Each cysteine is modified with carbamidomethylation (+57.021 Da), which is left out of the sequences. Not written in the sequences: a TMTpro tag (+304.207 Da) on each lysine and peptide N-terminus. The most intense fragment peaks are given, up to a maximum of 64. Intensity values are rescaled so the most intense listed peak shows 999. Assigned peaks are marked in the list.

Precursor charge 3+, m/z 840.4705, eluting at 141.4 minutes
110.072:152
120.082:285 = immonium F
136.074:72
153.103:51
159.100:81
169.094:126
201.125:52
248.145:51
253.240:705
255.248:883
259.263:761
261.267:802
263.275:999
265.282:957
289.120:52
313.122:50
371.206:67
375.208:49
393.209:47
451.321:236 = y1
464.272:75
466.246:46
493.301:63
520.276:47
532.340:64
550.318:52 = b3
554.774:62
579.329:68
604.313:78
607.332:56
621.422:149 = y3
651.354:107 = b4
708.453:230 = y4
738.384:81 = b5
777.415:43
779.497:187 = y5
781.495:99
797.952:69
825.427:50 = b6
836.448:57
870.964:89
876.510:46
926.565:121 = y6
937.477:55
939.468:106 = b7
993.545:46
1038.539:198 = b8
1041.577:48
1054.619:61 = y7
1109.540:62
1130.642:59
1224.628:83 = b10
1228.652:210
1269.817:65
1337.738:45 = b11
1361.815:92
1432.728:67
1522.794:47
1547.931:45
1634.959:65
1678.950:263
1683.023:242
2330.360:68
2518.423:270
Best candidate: SSATSSNVSVLQQFASGLK (high, 99%)
Elemental formula: C97[13C]14H185N25[15N]4O36
Monoisotopic mass: 2518.3888 Da
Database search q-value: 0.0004
Stretches of unproven order: S1-A3, S9-V10, G17-L18

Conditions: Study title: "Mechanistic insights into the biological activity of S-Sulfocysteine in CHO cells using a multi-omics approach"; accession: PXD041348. The sample analysed here came from Cricetulus griseus. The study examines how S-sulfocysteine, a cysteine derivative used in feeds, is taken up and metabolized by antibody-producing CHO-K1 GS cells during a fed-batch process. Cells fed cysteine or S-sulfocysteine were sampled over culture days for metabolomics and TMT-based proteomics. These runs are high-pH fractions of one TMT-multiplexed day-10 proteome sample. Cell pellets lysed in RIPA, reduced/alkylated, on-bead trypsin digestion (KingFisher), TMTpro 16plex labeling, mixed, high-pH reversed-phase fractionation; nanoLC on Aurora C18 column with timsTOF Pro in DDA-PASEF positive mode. The sample: run type: fraction series; strain: CHO-K1 GS; material: cells; extract: tryptic peptides, high pH reversed-phase fraction; fraction: fraction 4. Protease for the digest: trypsin. Instrument = timsTOF Pro.